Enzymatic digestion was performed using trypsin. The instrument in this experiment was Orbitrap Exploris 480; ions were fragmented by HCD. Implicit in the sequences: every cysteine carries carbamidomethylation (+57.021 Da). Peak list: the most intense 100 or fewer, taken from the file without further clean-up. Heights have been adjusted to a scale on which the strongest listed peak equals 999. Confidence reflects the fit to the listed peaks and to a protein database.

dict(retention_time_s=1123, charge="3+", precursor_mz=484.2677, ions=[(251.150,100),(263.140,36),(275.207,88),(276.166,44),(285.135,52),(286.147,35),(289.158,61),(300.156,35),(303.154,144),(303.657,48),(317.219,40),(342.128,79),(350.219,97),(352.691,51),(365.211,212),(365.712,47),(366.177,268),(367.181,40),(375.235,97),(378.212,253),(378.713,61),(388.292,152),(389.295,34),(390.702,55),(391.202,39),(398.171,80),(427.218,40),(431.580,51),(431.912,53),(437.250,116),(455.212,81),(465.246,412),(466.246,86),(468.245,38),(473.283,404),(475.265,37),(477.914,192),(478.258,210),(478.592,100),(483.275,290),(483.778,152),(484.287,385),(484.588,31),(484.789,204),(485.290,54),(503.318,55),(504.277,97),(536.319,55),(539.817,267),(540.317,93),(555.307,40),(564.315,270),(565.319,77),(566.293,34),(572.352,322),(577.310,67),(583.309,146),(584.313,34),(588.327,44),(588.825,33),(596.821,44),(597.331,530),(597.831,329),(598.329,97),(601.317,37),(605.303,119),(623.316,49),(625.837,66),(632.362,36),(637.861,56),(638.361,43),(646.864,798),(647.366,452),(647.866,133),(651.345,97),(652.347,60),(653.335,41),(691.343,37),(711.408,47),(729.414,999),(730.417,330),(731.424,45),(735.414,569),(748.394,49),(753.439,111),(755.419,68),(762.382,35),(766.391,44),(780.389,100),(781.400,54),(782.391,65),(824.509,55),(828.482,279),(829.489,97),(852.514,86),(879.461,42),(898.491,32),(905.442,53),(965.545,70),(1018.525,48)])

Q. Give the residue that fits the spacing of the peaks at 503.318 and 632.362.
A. Subtraction gives 129.044, which matches the residue mass of glutamate (E) (129.043).

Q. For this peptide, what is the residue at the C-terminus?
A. Lysine, symbol K.

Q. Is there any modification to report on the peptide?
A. Nope.

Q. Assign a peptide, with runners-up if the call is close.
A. GTVDLHVPEDLKK
Assignment confidence: confident, 99%

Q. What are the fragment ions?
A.
729.414	y6
646.864	y11 2+
597.331	y10 2+
647.366	y11 2+ M+1
465.246	int(VDLH)
730.417	y6 M+1
597.831	y10 2+ M+1
828.482	y7
366.177	int(DLH)
539.817	y9 2+
365.211	y6 2+
388.292	y3
583.309	int(PEDLK)
303.154	b6-H2O 2+
647.866	y11 2+ M+2
605.303	b6-H2O
251.150	int(LH)
598.329	y10 2+ M+2
350.219	int(LHV)
829.489	y7 M+1
540.317	y9 2+ M+1
275.207	y2
466.246	int(VDLH) M+1
455.212	int(PEDL)
342.128	int(PED)
965.545	y8
637.861	y11-H2O 2+
503.318	y4
431.912	y11 3+ M+1
352.691	b7-H2O 2+
431.580	y11 3+
623.316	b6
303.657	b6-H2O 2+ M+1
365.712	y6 2+ M+1
711.408	y6-H2O
731.424	y6 M+2
588.327	y10-H2O 2+
638.361	y11-H2O 2+ M+1
367.181	int(DLH) M+1
468.245	b5-H2O
632.362	y5
389.295	y3 M+1
584.313	int(PEDLK) M+1
588.825	y10-H2O 2+ M+1